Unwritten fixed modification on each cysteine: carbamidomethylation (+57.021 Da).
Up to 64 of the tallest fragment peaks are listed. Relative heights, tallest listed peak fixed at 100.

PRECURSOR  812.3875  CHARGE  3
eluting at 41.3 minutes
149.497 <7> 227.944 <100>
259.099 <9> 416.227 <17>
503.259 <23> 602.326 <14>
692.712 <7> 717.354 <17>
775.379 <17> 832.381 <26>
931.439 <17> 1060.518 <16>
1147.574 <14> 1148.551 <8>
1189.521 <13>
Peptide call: KTEELSSPFQVEEVDDVSPGSR (90%)
Modifications: none
Calculated monoisotopic mass: 2434.1500 Da
Bonds covered: 9 of 21
Measured neutral mass: 2434.141 Da
Peak annotations:
y_4	416.227
y_5	503.259
y_6	602.326
y_7	717.354
y_8	832.381
y_9	931.439
y_11	1189.521
b_7	775.379
b_10	1147.574

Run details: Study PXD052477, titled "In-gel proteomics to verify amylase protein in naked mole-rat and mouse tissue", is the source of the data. Species in the dataset: Mus musculus and Heterocephalus glaber. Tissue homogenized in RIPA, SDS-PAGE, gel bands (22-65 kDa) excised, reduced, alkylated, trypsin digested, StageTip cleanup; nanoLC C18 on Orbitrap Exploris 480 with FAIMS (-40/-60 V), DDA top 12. Sample conditions: extract: in-gel tryptic digest. Enzyme: trypsin. MS instrument: Orbitrap Exploris 480 | fragmentation: HCD.